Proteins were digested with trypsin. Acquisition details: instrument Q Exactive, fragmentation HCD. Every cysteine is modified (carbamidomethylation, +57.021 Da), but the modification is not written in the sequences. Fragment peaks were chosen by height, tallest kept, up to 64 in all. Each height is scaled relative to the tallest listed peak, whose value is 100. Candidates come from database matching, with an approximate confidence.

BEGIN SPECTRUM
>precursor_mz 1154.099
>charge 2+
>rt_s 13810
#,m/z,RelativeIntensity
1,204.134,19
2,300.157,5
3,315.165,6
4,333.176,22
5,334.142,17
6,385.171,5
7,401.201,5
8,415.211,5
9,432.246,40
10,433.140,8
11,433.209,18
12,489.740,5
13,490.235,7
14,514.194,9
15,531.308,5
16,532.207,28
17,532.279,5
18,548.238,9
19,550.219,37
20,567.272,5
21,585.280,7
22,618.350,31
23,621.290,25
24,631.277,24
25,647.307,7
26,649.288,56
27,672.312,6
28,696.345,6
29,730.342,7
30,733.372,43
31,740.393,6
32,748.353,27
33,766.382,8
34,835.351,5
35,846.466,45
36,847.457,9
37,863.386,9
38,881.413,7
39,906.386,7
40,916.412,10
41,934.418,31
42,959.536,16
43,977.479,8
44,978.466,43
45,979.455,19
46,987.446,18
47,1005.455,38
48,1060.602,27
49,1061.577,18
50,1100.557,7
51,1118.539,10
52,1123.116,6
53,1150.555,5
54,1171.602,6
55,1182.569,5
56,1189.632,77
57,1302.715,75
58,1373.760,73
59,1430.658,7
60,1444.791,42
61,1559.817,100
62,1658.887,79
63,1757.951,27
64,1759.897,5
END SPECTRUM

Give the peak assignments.
* 204.13 = y(2) +GK
* 333.18 = y(3) +E
* 432.25 = y(4) +V
* 531.31 = y(5) +V
* 618.35 = y(6) +S
* 733.37 = y(7) +D
* 846.47 = y(8) +I
* 959.54 = y(9) +I
* 1189.63 = y(11) +ET
* 1302.72 = y(12) +I
* 1373.76 = y(13) +A
* 1444.79 = y(14) +A
* 1559.82 = y(15) +D
* 1658.89 = y(16) +V
* 1757.95 = y(17) +V
* 550.22 = b(5)
* 649.29 = b(6) +V
* 748.35 = b(7) +V
* 863.39 = b(8) +D
* 934.42 = b(9) +A
* 1005.46 = b(10) +A
* 1118.54 = b(11) +I
* 315.17 = y(3)-H2O
* 385.17 = b(4)-H2O
* 532.21 = b(5)-H2O
* 631.28 = b(6)-H2O
* 730.34 = b(7)-H2O
* 916.41 = b(9)-H2O
* 987.45 = b(10)-H2O
* 621.29 = a(6)
* 334.14 = internal-VSM[Oxidation]
* 401.20 = internal-DSVV
* 433.21 = internal-VSM[Oxidation]V

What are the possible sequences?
{"TDVSM[Oxidation]VVDAAIETIIDSVVEGK": 0.90}

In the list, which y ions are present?
y2, y3, y4, y5, y6, y7, y8, y9, y11, y12, y13, y14, y15, y16 and y17.

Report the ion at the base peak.
The signal at m/z 1559.817 corresponds to y(15), namely the last 15 residues (DAAIETIIDSVVEGK), charge 1+.